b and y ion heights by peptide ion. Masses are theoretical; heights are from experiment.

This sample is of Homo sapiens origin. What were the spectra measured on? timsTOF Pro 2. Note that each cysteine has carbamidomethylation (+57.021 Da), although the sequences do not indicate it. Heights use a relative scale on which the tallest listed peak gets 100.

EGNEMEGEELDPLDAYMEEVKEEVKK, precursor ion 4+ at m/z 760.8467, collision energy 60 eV
301.114 : 82.6% b3+
430.157 : 70.9% b4+
561.197 : 100.0% b5+
632.361 : 68.6% y5+
690.240 : 73.2% b6+
760.456 : 23.3% y6+
799.393 : 80.2% y13++
855.935 : 94.2% y14++
876.304 : 48.8% b8+
904.461 : 51.2% y15++
961.974 : 68.6% y16++
988.567 : 30.2% y8+
1117.610 : 23.3% y9+
1233.458 : 60.4% b11+
1248.650 : 23.3% y10+
1597.778 : 66.3% y13+
1807.915 : 39.5% y15+

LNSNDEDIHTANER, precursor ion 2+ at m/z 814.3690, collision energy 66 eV
175.119 : 36.0% y1+
228.134 : 64.0% b2+
304.162 : 39.0% y2+
315.166 : 58.1% b3+
418.204 : 14.7% y3+
429.209 : 51.5% b4+
489.242 : 41.2% y4+
544.236 : 36.0% b5+
590.289 : 74.3% y5+
673.279 : 23.5% b6+
727.348 : 100.0% y6+
788.306 : 7.4% b7+
840.432 : 86.8% y7+
901.390 : 27.2% b8+
955.459 : 14.7% y8+
1038.449 : 25.7% b9+
1084.502 : 33.1% y9+
1139.496 : 6.6% b10+
1199.529 : 28.7% y10+
1210.533 : 14.7% b11+
1313.572 : 22.1% y11+
1400.604 : 44.1% y12+

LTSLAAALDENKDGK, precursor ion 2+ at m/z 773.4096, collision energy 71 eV
204.134 : 18.4% y2+
215.139 : 14.6% b2+
302.171 : 22.9% b3+
319.161 : 24.7% y3+
415.255 : 10.5% b4+
447.256 : 49.4% y4+
486.292 : 9.1% b5+
557.329 : 13.6% b6+
561.299 : 22.9% y5+
628.366 : 13.2% b7+
690.342 : 19.0% y6+
741.451 : 7.7% b8+
805.369 : 38.5% y7+
856.477 : 4.5% b9+
918.453 : 17.2% y8+
985.520 : 15.2% b10+
989.490 : 100.0% y9+
1060.527 : 67.0% y10+
1131.564 : 21.7% y11+
1244.648 : 7.5% y12+
1331.680 : 15.4% y13+
1342.685 : 5.1% b13+
1399.706 : 12.3% b14+
1432.728 : 8.5% y14+